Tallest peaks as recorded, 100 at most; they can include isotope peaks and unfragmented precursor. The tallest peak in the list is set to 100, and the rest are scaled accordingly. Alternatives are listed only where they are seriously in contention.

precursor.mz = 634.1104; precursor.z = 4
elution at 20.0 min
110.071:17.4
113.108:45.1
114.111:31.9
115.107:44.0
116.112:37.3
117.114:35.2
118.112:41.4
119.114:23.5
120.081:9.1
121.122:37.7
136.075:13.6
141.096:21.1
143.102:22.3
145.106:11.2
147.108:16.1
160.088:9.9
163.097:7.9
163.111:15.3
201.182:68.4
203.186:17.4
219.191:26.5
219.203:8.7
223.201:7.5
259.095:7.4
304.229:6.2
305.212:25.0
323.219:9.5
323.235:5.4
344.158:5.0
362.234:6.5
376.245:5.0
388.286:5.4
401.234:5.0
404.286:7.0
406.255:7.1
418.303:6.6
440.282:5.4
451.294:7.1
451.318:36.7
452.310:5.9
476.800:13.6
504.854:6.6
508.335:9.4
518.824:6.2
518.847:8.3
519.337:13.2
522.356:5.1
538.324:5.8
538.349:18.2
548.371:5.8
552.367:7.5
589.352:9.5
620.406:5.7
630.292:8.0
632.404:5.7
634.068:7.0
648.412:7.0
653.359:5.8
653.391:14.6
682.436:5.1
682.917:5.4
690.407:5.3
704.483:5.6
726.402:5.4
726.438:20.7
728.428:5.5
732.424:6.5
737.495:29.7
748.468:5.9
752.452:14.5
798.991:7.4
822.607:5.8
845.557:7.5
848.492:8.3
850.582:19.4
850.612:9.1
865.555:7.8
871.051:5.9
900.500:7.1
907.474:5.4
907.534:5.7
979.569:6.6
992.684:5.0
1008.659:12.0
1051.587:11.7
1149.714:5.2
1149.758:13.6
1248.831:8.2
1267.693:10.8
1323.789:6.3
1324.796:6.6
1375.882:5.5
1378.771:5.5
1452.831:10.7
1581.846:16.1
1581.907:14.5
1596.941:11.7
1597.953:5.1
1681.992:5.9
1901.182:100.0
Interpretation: [+304.2054]-TNK[+304.2054]PQFQEIISSTK[+304.2054]
Conf.: 0.90
Other candidates: none
Modifications: an iTRAQ 8-plex tag on the N-terminus, an iTRAQ 8-plex tag on K3 and an iTRAQ 8-plex tag on K14 | Bonds covered: 9 of 13 | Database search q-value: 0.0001 | Observed mass: 2532.412 Da
Peak annotations:
113.11 → tag reporter
114.11 → tag reporter
115.11 → tag reporter
116.11 → tag reporter
117.11 → tag reporter
118.11 → tag reporter
119.11 → tag reporter
121.12 → tag reporter
305.21 → whole tag
406.26 → b1
451.32 → y1
476.80 → b3^2
552.37 → y2
589.35 → b5^2
726.44 → y4
1324.80 → b6
1452.83 → b7
1581.91 → b8

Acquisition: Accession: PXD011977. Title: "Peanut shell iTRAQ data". This sample is of Arachis hypogaea origin. Recorded for this sample: run type: fraction series; material: shell; extract: high-pH reversed-phase peptide fraction; itraq channels: mixed treatment conditions. Digestion: trypsin. The data come from TripleTOF 5600.